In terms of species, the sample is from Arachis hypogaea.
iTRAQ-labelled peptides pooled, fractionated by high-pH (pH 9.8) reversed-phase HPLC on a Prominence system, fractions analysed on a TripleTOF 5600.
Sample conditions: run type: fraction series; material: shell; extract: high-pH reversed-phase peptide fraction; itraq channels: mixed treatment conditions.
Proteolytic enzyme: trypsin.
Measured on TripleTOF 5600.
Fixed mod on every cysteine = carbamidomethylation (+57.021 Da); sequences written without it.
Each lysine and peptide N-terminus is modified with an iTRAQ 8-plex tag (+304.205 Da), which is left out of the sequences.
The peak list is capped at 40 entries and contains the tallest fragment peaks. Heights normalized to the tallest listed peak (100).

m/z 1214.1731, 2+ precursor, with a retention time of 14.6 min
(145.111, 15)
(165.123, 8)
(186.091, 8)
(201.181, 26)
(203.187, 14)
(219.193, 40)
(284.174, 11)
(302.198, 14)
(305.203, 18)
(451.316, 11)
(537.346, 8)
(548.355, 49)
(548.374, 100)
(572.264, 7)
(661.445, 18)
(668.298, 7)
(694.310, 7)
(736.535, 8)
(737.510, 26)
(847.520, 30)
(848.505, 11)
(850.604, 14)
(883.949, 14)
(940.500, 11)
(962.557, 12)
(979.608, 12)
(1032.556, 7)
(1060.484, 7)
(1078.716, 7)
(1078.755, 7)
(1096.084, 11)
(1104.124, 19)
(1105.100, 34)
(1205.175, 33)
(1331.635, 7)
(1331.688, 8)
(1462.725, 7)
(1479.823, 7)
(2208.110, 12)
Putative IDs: {"KIEVEEEDGELPK": "secure"}
Elemental formula: C86[13C]21H179N24[15N]3O35
Precursor mass error: -14.7 ppm
Intensity explained: 40%
Backbone bonds with an ion: 8 of 12
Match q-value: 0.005
Order not fixed by the main ion series: E3-V4, G9-E10
Ion assignments: y1 451.316 | y2 548.374 | y3 661.445 | b1 737.510 | y5 847.520 | b2 850.604 | b11++ 940.500 | y6 962.557 | b4 1078.716 | p-H2O++ 1205.175 | y9-H2O 1331.688